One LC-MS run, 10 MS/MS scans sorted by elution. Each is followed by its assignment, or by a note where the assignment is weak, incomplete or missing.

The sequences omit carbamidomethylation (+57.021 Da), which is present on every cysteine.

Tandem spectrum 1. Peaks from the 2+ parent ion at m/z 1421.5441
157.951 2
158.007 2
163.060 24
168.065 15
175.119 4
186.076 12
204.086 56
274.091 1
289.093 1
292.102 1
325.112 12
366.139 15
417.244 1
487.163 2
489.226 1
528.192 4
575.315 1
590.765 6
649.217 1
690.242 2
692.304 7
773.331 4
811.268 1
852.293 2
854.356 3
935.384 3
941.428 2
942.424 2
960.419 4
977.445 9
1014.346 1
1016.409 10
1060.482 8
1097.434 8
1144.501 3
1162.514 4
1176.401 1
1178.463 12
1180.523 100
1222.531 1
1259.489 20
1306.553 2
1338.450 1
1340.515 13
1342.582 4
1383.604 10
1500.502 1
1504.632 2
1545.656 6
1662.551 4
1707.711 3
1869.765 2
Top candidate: CGANGTIER, glycosylated (about 1865 Da of glycan, composition uncertain) (very likely)
Interpreted peaks: Y1 at 1180.523, HexNAc oxonium at 204.086, HexNAc-2H2O oxonium at 168.065, HexHexNAc oxonium at 366.139, HexNAc-H2O oxonium at 186.076, Y2 at 1383.604, Y0 at 977.445, Y2^2 at 692.304, Y3 at 1545.656, Y1^2 at 590.765, Y3^2 at 773.331, y_1 at 175.119, Hex2HexNAc oxonium at 528.192, Y4 at 1707.711, Y4^2 at 854.356, Y5^2 at 935.384, Y5 at 1869.765, b_3 at 289.093, y_5 at 575.315, Y0^2 at 489.226, y_3 at 417.244

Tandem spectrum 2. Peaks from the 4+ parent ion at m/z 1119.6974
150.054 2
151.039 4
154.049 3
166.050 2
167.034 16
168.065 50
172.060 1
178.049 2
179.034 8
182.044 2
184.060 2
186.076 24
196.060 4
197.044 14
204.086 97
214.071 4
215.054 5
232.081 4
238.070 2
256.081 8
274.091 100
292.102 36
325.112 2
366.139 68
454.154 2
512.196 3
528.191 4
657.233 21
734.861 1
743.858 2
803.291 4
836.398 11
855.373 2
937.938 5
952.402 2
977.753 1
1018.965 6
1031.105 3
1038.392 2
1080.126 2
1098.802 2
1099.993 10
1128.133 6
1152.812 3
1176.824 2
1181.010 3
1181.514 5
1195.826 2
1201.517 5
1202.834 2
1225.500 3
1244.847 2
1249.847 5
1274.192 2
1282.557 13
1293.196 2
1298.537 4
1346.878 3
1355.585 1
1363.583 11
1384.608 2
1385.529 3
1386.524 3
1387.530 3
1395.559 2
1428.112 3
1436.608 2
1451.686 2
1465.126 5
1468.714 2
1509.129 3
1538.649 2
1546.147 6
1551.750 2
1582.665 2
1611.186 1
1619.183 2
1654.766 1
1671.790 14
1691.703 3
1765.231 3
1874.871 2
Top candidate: no reliable match

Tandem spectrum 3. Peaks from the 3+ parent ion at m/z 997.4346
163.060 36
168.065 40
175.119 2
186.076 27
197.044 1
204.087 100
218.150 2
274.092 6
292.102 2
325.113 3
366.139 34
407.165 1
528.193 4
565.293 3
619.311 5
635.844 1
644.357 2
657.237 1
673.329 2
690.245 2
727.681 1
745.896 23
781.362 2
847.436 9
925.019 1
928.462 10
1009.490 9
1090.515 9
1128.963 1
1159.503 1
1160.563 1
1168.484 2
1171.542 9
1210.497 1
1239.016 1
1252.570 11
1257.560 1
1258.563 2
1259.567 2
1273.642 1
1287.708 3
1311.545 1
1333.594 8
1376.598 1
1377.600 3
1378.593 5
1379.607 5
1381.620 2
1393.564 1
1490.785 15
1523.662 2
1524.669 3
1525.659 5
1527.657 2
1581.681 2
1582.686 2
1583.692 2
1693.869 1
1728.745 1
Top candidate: unidentified

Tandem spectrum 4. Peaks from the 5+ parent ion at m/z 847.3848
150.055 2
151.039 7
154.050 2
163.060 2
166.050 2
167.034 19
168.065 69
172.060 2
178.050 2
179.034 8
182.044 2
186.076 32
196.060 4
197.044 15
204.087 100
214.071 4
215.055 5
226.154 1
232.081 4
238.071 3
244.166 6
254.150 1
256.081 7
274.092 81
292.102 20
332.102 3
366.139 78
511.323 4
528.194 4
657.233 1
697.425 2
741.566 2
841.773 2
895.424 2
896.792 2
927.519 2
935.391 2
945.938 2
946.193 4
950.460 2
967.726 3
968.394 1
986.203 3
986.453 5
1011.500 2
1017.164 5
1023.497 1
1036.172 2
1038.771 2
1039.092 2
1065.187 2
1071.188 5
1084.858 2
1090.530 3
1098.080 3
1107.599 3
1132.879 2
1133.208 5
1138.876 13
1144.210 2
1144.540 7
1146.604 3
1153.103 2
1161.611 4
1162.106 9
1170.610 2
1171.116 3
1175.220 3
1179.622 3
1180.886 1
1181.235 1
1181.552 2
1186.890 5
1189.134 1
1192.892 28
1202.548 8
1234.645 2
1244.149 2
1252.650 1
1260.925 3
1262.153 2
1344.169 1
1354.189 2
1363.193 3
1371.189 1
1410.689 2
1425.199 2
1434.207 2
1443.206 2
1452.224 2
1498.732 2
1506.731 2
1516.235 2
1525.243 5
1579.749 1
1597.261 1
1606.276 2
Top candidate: KLHINHNN[+2221.7878]LTESVGPLPK (very likely)
Precursor error: -0.3 ppm
Explained intensity: 58%
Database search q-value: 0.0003
Interpreted peaks: HexNAc oxonium at 204.087, NeuAc-H2O oxonium at 274.092, HexHexNAc oxonium at 366.139, HexNAc-2H2O oxonium at 168.065, HexNAc-H2O oxonium at 186.076, NeuAc oxonium at 292.102, y_2 at 244.166, y_5 at 511.323, Hex2HexNAc oxonium at 528.194, Y1^2 at 1107.599, Y5^2 at 1452.224, y_7 at 697.425, y_9 at 927.519, HexHexNAcNeuAc oxonium at 657.233, VGP internal at 254.150, y_2-H2O at 226.154, Y4^2 at 1371.189

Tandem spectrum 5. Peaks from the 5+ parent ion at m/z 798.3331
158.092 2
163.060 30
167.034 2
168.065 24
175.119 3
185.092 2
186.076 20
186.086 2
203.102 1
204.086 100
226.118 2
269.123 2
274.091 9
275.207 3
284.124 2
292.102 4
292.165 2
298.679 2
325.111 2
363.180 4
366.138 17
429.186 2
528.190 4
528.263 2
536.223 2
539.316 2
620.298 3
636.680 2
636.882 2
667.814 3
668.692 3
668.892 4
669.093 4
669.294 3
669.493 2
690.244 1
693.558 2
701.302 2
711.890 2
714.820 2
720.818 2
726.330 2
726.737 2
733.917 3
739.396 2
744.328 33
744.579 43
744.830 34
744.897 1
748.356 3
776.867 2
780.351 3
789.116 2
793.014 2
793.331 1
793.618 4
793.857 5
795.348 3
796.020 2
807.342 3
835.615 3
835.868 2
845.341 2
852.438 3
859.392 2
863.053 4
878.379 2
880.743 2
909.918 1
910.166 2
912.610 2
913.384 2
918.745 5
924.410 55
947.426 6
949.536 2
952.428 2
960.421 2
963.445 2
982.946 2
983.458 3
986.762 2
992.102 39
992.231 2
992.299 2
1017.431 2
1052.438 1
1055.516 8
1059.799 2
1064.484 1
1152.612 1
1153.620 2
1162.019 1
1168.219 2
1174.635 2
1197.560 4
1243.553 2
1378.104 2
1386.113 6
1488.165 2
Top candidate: NATYGHYAPGEEFHDVEDAETYKK carrying about 1216 Da of N-glycan of unsettled composition (very likely)
Interpreted peaks: HexNAc oxonium at 204.086, Y0^3 at 924.410, Y1^4 iso1 at 744.579, Y1^3 at 992.102, Y1^4 iso2 at 744.830, Y1^4 at 744.328, HexNAc-2H2O oxonium at 168.065, HexNAc-H2O oxonium at 186.076, HexHexNAc oxonium at 366.138, y_16^2 at 947.426, Y0^2 at 1386.113, Hex2HexNAc oxonium at 528.190, Y3^5 iso1 at 668.892, y_10 at 1197.560, Y3^5 iso2 at 669.093, Y3^4 at 835.615, y_2 at 275.207, y_8 at 983.458, y_11^2 at 667.814, Y3^5 at 668.692, Y3^5 iso3 at 669.294, b_7 at 807.342, b_8 at 878.379, YK internal at 292.165, Y2^3 at 1059.799, Y3^4 iso1 at 835.868, Y0^4 at 693.558, y_6 at 739.396, y_17^2 at 982.946, y_4 at 539.316, a_2 at 158.092, APG internal at 226.118, b_3-H2O at 269.123, b_2 at 186.086, b_15^2 at 845.341, GHYA internal at 429.186, PGE internal at 284.124, y_18^2 at 1064.484, b_19^2 at 1052.438

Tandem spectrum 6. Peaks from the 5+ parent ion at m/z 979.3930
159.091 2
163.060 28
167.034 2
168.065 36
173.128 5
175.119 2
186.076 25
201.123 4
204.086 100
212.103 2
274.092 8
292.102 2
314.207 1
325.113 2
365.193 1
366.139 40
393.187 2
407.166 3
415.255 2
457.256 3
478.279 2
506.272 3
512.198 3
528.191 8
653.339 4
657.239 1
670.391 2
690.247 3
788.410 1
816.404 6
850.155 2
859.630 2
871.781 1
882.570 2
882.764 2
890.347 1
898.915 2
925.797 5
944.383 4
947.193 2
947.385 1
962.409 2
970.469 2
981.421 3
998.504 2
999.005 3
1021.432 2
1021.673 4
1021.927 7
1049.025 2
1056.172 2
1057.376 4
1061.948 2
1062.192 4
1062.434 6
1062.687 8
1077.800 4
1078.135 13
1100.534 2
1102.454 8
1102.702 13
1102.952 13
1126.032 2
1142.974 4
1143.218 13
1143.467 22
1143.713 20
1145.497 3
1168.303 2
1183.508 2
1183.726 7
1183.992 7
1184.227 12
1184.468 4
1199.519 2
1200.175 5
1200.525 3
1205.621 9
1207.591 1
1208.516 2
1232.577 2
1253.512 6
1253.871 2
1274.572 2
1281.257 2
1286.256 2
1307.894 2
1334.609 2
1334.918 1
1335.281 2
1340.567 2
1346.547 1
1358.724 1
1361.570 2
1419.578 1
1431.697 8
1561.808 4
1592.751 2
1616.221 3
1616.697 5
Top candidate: SPAHLFYPGETWSDAGNHCVTHQCEK with an N-glycan of about 1865 Da, composition not settled (very likely)
Interpreted peaks: HexNAc oxonium at 204.086, HexHexNAc oxonium at 366.139, HexNAc-2H2O oxonium at 168.065, HexNAc-H2O oxonium at 186.076, Y1^3 iso1 at 1078.135, Hex2HexNAc oxonium at 528.191, b_7 at 816.404, y_21-NH3^2 at 1253.512, VT-CO internal at 173.128, b_6 at 653.339, VT internal at 201.123, Y1^3 at 1077.800, b_5 at 506.272, Y2^3 at 1145.497, Y3^3 at 1199.519, b_4 at 393.187, immonium W at 159.091, b_9 at 970.469, a_5 at 478.279, a_7 at 788.410, a_4 at 365.193

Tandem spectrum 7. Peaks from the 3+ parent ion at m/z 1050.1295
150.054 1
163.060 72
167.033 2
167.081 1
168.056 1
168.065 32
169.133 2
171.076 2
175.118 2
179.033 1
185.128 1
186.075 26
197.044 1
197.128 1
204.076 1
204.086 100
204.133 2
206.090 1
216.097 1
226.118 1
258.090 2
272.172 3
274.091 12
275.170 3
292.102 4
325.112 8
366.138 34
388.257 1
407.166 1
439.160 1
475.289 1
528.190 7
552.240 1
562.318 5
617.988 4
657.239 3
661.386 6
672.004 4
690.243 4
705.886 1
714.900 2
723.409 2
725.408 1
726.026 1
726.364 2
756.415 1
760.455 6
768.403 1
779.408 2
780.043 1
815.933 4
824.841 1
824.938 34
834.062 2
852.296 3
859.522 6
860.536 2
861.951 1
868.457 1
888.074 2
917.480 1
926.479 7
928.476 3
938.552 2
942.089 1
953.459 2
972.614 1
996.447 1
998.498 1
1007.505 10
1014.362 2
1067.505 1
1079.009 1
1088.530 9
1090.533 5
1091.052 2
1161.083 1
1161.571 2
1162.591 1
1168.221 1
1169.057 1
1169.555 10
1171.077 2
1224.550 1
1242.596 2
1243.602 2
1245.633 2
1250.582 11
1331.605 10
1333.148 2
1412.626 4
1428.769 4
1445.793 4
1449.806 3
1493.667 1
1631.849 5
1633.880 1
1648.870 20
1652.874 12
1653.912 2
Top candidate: QSNGSIVVVSSLAGK, glycosylated (about 1703 Da of glycan, composition uncertain) (very likely)
Interpreted peaks: HexNAc oxonium at 204.086, HexHexNAc oxonium at 366.138, Y1^2 at 824.938, HexNAc-2H2O oxonium at 168.065, HexNAc-H2O oxonium at 186.075, Y1 at 1648.870, Y3^2 at 1007.505, Y5^2 at 1169.555, Y4^2 at 1088.530, Y2^2 at 926.479, Hex2HexNAc oxonium at 528.190, y_7 at 661.386, y_8 at 760.455, y_9 at 859.522, y_6 at 562.318, Y0 at 1445.793, Y3^3 at 672.004, Y2^3 at 617.988, y_3 at 275.170, Y4^3 iso1 at 726.364, y_2 at 204.133, y_5 at 475.289, Y5^3 at 780.043, y_4 at 388.257, b_2 at 216.097, y_10 at 972.614, LA internal at 185.128, Y4^3 at 726.026

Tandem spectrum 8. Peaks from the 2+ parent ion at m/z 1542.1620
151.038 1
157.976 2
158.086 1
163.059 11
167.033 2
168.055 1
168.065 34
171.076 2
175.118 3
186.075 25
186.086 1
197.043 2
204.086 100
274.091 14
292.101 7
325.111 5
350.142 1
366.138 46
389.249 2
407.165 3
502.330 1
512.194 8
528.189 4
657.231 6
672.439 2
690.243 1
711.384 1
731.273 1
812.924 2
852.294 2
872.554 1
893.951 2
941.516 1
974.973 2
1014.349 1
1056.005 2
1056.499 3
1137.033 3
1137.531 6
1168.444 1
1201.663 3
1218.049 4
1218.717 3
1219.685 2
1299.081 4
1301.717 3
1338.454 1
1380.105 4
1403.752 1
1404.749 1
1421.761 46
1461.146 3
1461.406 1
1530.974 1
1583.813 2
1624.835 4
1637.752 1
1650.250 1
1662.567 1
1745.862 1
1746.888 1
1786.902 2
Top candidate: TNM[+15.9949]SLGLILTR with an N-glycan of about 1849 Da, composition not settled (very likely)
Interpreted peaks: HexNAc oxonium at 204.086, HexHexNAc oxonium at 366.138, HexNAc-2H2O oxonium at 168.065, HexNAc-H2O oxonium at 186.075, HexHexNAcFuc oxonium at 512.194, Hex2HexNAc oxonium at 528.189, y_1 at 175.118, y_6 at 672.439, Y1+Fuc at 1583.813, Y2+Fuc^2 at 893.951, y_3 at 389.249, Y2+Fuc at 1786.902, y_8 at 872.554, y_4 at 502.330, b_9-H2O at 941.516

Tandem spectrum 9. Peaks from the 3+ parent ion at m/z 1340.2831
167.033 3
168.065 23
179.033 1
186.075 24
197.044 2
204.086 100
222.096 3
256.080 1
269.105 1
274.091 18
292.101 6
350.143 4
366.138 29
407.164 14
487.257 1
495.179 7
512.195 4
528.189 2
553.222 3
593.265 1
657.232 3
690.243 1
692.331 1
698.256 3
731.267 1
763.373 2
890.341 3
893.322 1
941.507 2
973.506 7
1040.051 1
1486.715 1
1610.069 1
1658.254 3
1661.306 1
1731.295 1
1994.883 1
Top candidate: none found

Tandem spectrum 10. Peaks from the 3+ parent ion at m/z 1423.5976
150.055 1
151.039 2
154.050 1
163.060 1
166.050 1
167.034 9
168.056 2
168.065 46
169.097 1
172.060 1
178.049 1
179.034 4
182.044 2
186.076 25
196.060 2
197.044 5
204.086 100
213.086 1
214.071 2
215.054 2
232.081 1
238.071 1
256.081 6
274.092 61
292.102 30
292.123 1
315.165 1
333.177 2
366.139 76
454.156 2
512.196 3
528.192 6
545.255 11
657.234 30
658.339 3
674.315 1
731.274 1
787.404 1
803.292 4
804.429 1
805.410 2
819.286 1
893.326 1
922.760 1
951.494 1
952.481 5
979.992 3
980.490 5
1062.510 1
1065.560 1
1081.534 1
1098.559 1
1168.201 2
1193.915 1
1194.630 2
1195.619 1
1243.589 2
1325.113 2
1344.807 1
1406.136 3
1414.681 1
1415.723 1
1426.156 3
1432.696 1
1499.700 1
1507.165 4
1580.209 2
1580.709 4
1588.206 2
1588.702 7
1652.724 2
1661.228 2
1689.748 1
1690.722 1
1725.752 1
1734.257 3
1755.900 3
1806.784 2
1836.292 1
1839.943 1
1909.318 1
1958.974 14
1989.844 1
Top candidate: YLGN[+2512.8832]ATAIFFLPDEGK (very likely)
Precursor error: -0.0 ppm
Explained intensity: 80%
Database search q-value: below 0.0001
Interpreted peaks: HexNAc oxonium at 204.086, HexHexNAc oxonium at 366.139, NeuAc-H2O oxonium at 274.092, HexNAc-2H2O oxonium at 168.065, HexHexNAcNeuAc oxonium at 657.234, NeuAc oxonium at 292.102, HexNAc-H2O oxonium at 186.076, Y1 at 1958.974, y_5 at 545.255, Hex2HexNAc oxonium at 528.192, Y1^2 iso1 at 980.490, y_8 at 952.481, Y1^2 at 979.992, y_6 at 658.339, HexHexNAcFuc oxonium at 512.196, Y0 at 1755.900, Y4^2 at 1243.589, y_7 at 805.410, y_3 at 333.177, b_11-NH3 at 1194.630, b_7-NH3 at 674.315, b_10 at 1098.559, b_8-NH3 at 787.404, y_9 at 1065.560, b_10-NH3 at 1081.534, b_8 at 804.429, y_3-H2O at 315.165, PD internal at 213.086, b_9 at 951.494

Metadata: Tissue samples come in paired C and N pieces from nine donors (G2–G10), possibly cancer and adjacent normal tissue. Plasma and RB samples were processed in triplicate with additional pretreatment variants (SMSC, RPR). Digestion enzyme: trypsin. Fragmentation was carried out by HCD.